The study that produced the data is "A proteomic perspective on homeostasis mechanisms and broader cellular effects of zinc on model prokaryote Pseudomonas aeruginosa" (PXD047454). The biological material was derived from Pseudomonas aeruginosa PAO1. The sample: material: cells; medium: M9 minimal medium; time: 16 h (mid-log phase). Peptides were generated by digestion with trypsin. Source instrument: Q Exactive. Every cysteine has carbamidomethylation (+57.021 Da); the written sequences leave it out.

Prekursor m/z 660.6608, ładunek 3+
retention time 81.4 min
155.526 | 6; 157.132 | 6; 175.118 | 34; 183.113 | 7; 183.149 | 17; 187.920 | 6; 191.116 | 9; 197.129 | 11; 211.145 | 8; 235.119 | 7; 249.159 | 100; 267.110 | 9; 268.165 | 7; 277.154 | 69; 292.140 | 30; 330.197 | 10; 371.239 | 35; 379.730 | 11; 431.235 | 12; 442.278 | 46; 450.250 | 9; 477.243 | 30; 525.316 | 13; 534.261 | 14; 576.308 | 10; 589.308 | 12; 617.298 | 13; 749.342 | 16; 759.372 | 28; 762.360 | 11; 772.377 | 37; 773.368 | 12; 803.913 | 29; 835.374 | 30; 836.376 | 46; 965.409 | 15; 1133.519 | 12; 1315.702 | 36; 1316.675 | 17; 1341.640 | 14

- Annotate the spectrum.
  y1 +R = 175.12 | y3 +PV = 371.24 | y4 +A = 442.28 | y5 +M[Oxidation] = 589.31 | y6 +C = 749.34 | y7 +S = 836.38 | y8 +E = 965.41 | b2 +VP = 197.13 | b5 +LEH = 576.31 | y5-CH4SO = 525.32 | y7-CH4SO = 772.38 | y14-H2O++ = 762.36 | int. PLG = 268.17 | int. PLEH = 477.24

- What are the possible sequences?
  VPLEHPLGTAESCM[Oxidation]APVR - 99%

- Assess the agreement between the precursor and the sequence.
  Calc. m/z 660.6608, error +0.1 ppm.

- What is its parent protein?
  Aminoglycoside phosphotransferase domain-containing protein (PA4701, Q9HV96), residues 146 to 163.